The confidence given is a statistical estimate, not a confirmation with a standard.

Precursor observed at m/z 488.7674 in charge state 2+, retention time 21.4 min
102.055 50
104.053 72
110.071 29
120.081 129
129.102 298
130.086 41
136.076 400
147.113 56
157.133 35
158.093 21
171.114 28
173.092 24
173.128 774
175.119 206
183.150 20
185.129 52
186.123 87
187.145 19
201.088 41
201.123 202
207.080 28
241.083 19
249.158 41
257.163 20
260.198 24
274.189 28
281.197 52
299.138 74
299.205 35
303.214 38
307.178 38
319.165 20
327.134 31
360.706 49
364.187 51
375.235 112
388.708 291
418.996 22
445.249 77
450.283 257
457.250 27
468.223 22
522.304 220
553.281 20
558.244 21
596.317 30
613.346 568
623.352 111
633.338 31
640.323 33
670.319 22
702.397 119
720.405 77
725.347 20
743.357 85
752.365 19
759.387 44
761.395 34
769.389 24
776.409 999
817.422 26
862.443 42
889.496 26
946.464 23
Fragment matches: 175.119 y1 +R, 303.214 y2 +K, 450.283 y3 +F, 613.346 y4 +Y, 307.178 y4 2+, 776.409 y5 +Y, 388.708 y5 2+, 889.496 y6 +L, 445.249 y6 2+, 201.123 b2 +SL, 364.187 b3 +Y, 158.093 y1-NH3, 596.317 y4-NH3, 759.387 y5-NH3, 173.128 a2, 299.138 internal-YY-CO, 327.134 internal-YY, 120.081 Imm-F, 136.076 Imm-Y
ID: SLYYFKR - secure
Modifications: none; Theoretical neutral mass: 975.5178 Da; Precursor error: +2.5 ppm; Matched intensity: 65%; Backbone bonds with an ion: 6 of 6; Protein: Transcriptional regulator, AraC family (Celly_0454, F0R9G7); Organism: Cellulophaga lytica; Observed mass: 975.520 Da

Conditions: Organisms in this study: Cellulophaga lytica and Pseudosulfitobacter pseudonitzschiae. The sample: material: cells from agar colonies; medium: RMAR agar (1.2% agar). Proteins were cut into peptides with trypsin. Data were collected with HCD fragmentation on Orbitrap Exploris 480.